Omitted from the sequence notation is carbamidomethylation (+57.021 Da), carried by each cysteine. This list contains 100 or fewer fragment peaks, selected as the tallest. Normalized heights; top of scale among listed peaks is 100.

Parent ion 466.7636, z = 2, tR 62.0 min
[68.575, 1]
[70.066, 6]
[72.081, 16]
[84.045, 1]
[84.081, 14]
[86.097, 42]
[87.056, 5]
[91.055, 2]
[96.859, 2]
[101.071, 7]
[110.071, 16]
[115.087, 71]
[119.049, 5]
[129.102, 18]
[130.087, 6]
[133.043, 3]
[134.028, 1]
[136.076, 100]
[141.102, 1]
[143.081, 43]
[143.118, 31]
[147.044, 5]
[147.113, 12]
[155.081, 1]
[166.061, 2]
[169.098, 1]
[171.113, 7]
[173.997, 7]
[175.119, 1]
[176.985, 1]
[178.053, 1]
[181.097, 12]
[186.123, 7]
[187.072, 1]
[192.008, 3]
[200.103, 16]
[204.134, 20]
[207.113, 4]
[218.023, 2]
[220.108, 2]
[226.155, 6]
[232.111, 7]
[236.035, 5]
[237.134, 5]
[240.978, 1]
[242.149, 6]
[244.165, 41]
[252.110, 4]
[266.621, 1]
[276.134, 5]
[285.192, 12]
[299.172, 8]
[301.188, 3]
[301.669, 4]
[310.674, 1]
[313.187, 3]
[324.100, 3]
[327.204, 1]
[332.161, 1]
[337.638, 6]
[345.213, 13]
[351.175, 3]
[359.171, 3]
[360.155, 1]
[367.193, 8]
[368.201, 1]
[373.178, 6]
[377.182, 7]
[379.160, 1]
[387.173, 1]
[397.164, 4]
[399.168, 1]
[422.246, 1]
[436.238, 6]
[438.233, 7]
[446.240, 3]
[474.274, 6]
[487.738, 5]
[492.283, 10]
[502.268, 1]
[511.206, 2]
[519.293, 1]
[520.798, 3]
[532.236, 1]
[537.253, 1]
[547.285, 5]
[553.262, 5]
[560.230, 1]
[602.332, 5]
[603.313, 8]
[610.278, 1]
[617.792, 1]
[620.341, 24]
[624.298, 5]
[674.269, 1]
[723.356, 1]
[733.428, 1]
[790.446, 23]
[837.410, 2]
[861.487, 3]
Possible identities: {"AAGIQFTPK": 0.99}
Modified residues: none
Molecular formula: C43H69N11O12
Monoisotopic mass: 931.5127 Da
Mass error: -0.1 ppm
Explained intensity: 58%
Bond coverage: 8 of 8
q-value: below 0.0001
Fragment ions: 70.066 (immonium P), 84.045 (immonium Q-NH3), 84.081 (immonium K-NH3), 86.097 (immonium L/I), 101.071 (immonium Q), 115.087 (a2), 129.102 (y1-H2O), 130.087 (y1-NH3), 143.081 (b2), 143.118 (int(GI-CO)), 147.113 (y1), 171.113 (int(GI)), 200.103 (b3), 226.155 (y2-H2O), 242.149 (int(IQ)), 244.165 (y2), 276.134 (int(QF)), 285.192 (a4), 299.172 (int(GIQ)), 301.669 (y5-H2O 2+), 310.674 (y5 2+), 313.187 (b4), 327.204 (y3-H2O), 345.213 (y3), 359.171 (int(QFT-H2O)), 377.182 (int(QFT)), 446.240 (int(GIQF)), 474.274 (y4-H2O), 492.283 (y4), 602.332 (y5-H2O), 603.313 (y5-NH3), 620.341 (y5), 733.428 (y6), 790.446 (y7), 861.487 (y8)
Probably mixed in: YCVHNVADAYGK [z=3] - 204.134 (y2), 324.100 (b2), 438.233 (y4), 553.262 (y5), 560.230 (b4), 624.298 (y6), 674.269 (b5), 837.410 (y8)

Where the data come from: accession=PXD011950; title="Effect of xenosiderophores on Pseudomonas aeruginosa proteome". The analysed material came from Pseudomonas aeruginosa PAO1. The sample: strain: PAO1; material: cell lysate; medium: iron-starvation medium. enzyme=trypsin. The instrument used was Q Exactive.